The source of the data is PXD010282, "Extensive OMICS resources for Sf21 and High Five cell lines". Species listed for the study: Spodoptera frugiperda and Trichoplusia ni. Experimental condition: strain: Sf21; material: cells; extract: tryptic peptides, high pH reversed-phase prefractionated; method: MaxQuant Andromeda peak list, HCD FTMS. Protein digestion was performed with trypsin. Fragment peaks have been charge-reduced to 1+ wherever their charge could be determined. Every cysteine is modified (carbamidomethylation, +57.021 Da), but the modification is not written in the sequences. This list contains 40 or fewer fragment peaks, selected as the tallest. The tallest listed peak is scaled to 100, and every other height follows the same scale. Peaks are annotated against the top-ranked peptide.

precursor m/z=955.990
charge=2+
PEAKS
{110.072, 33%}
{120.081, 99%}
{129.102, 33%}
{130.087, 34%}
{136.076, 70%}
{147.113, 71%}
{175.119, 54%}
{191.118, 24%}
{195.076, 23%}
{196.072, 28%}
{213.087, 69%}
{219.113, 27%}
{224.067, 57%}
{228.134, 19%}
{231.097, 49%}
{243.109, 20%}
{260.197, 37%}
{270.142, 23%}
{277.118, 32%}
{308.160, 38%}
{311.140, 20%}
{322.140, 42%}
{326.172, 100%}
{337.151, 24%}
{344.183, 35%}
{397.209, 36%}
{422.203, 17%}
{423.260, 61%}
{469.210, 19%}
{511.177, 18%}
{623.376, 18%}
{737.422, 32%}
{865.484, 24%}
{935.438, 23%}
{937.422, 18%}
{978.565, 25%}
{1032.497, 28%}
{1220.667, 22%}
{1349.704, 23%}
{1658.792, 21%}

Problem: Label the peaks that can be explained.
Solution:
147.11	y1+ +K
260.20	y2+ +I
423.26	y3+ +Y
623.38	y5+ +TV
737.42	y6+ +N
865.48	y7+ +Q
978.57	y8+ +L
1220.67	y10+ +NQ
1349.70	y11+ +E
231.10	b2+ +ET
344.18	b3+ +I
129.10	y1-H2O+
130.09	y1-NH3+
213.09	b2-H2O+
326.17	b3-H2O+
397.21	b4-H2O+
191.12	internal AF-CO
219.11	internal AF
243.11	internal NQ
277.12	internal FE
120.08	imm F
136.08	imm Y

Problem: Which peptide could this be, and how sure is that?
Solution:
1) ETIAFENQLQNTVYIK, fairly high, 90%

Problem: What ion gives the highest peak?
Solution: Ion b3-H2O+ is the peak at m/z 326.172: the first 3 residues (ETI), charge 1+ after loss of water.

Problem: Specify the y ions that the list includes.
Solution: y1, y2, y3, y5, y6, y7, y8, y10 and y11.

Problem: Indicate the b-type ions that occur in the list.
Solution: b2 and b3.